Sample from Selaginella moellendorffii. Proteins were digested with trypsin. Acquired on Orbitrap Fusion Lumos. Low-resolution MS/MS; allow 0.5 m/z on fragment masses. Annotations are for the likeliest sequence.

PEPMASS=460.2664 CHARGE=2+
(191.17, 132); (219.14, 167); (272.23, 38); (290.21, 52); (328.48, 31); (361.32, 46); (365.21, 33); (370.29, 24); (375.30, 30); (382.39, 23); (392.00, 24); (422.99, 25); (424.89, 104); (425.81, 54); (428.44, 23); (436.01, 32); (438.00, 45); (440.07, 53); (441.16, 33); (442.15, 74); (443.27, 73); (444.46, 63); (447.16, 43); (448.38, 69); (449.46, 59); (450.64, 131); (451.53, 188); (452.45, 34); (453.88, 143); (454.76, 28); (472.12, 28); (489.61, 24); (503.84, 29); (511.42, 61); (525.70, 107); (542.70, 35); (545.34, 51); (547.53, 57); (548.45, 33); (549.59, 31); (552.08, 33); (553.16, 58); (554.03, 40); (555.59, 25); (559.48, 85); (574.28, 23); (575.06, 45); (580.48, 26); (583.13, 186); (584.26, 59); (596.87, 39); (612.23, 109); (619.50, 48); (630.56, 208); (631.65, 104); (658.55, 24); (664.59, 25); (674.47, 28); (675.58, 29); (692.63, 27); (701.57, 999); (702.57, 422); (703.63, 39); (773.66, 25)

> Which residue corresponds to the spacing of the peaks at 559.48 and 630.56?
Here the gap is 71.08, a match for alanine (A) with its residue mass of 71.04.

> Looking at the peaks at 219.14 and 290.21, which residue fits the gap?
A residue mass of 71.04, that of alanine (A), matches the observed gap of 71.07.

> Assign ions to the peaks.
y5 at 559.48, y6 at 630.56, y7 at 701.57, y8^2 at 424.89, b2 at 219.14, b3 at 290.21, b4 at 361.32, b3-18 at 272.23, a2 at 191.17, precursor-18^2 at 451.53, y6 13C at 631.65

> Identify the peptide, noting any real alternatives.
AFAADLLAK - firm, 99%

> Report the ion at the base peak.
The signal at m/z 701.57 is annotated y7: the last 7 residues (AADLLAK), charge 1+.

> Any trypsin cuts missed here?
None were missed.

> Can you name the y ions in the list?
y5, y6, y7 and y8.

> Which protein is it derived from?
Glycosyltransferase (SELMODRAFT_139035, D8TGI7), residues 453 to 461 (shared; other genes: 2).